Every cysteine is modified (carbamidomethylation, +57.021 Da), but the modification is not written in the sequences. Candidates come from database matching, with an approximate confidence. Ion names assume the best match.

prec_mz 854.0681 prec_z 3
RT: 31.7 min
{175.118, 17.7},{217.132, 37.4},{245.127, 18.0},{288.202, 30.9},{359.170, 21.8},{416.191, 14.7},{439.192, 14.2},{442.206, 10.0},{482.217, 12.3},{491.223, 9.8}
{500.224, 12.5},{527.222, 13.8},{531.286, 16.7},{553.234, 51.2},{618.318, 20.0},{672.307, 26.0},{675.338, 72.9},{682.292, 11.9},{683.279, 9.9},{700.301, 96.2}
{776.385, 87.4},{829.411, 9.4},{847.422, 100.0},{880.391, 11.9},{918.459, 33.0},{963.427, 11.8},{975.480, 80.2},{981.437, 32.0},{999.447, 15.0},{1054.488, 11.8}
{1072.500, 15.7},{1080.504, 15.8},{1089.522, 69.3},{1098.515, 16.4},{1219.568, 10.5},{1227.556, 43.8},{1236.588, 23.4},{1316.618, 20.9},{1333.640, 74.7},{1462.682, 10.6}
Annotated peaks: y1 175.118, internal FP-CO 217.132, internal FP 245.127, y2 288.202, internal NFP 359.170, internal PFNG 416.191, b4 439.192, b9-H2O++ 491.223, b9++ 500.224, y5 531.286, b5 553.234, y6 618.318, a6 672.307, y7 675.338, b6-H2O 682.292, b6-NH3 683.279, b6 700.301, y8 776.385, y9-H2O 829.411, y9 847.422, b8-H2O 880.391, y10 918.459, b19-NH3++ 963.427, y11 975.480, b9-H2O 981.437, b9 999.447, b10-H2O 1080.504, y12 1089.522, b10 1098.515, y13-NH3 1219.568, b11 1227.556, y13 1236.588, y14-NH3 1316.618, y14 1333.640, y15 1462.682
Proposed sequence: AETHNFPTTVEPFNGAATGSGGEIR - 99%
Mods: none; Calculated monoisotopic mass: 2559.1990 Da; Precursor mass error: -6.4 ppm; Share of listed intensity explained: 95%; Source protein: Phosphoribosylformylglycinamidine synthase (purL, A5FAQ1); Location: 246-270; Protein's organism: Flavobacterium johnsoniae; Measured neutral mass: 2559.182 Da; Order not fixed by the main ion series: A1-H4, P7-T9, G21-E23

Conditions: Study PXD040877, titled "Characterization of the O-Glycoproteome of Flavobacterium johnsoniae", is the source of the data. The sample material stems from Flavobacterium johnsoniae UW101. Sample conditions: strain: UW101; material: soluble fraction; extract: SDS-PAGE gel bands, trypsin digest. Enzyme used for proteolysis: trypsin. Mass spectrometer: Orbitrap Fusion Lumos.